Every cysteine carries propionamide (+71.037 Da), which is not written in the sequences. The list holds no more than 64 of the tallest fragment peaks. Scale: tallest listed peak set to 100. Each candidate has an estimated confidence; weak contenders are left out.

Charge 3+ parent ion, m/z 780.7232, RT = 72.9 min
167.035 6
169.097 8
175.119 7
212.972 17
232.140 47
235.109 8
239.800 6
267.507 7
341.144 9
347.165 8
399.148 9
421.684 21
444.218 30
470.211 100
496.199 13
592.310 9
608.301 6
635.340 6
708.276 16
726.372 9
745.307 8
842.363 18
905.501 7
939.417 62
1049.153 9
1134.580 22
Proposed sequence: IPAYFITVNDPAVPPGEDPDGR
ID confidence: strong
PTMs: none
Chemical formula: C106H158N26O34
Explained intensity: 81%
Backbone bonds with an ion: 10 of 21
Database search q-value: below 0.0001
Protein: Valine--tRNA ligase (VARS1, E1BLV6)
Organism: Bos taurus
Precursor neutral mass: 2339.148 Da
What each peak is:
167.035 6 ?
169.097 8 int(PA)
175.119 7 y1
212.972 17 ?
232.140 47 y2
235.109 8 int(AY)
239.800 6 ?
267.507 7 ?
341.144 9 ?
347.165 8 y3
399.148 9 int(PGED)
421.684 21 y8^2+
444.218 30 y4
470.211 100 y9^2+
496.199 13 int(PPGED)
592.310 9 b5
608.301 6 ?
635.340 6 ?
708.276 16 ?
726.372 9 ?
745.307 8 y7
842.363 18 y8
905.501 7 b8
939.417 62 y9
1049.153 9 ?
1134.580 22 b10

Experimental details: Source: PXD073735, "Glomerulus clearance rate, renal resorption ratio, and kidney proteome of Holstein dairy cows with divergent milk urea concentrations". The sample is from Bos taurus. Experimental condition: strain: German Holstein; material: kidney cortex and medulla; medium: total mixed ration, 15% crude protein. The digesting enzyme was trypsin. The instrument was Q Exactive HF.